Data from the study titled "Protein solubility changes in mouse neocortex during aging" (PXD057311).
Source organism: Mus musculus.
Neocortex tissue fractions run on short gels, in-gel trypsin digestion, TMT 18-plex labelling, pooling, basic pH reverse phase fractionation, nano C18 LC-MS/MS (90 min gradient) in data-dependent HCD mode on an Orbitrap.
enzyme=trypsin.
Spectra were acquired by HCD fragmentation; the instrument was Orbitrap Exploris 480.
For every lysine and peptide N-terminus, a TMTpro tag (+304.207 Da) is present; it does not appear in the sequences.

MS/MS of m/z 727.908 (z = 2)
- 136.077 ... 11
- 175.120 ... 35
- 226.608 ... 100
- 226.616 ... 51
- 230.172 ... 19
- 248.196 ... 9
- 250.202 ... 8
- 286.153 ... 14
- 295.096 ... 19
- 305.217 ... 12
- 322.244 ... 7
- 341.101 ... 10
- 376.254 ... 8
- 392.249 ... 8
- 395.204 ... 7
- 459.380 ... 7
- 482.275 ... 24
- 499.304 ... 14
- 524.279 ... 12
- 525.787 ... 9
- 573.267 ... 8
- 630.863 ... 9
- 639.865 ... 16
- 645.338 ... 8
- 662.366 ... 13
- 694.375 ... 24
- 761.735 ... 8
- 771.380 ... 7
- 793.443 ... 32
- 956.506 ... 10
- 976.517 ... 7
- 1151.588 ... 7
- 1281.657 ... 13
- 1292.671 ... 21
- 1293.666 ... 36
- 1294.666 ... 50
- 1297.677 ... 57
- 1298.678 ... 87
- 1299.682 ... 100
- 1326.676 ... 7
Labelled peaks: y1 (175.120) | y4 (499.304) | y5 (662.366) | b1 (392.249) | b4 (694.375) | b5 (793.443) | b6 (956.506) | y2-NH3 (286.153) | y4-NH3 (482.275) | y5-NH3 (645.338) | immonium Y (136.077) | tag ion (305.217)
Best match: SSSQVYPVQR
Match probability: 99%
Other candidates: -
Elemental formula: C57[13C]7H104N16[15N]2O20
Share of listed intensity explained: 23%
Source protein: Carboxypeptidase N catalytic chain (Cpn1, Q9JJN5)
Location: 418-427
Taxon: Mus musculus
Observed mass: 1453.801 Da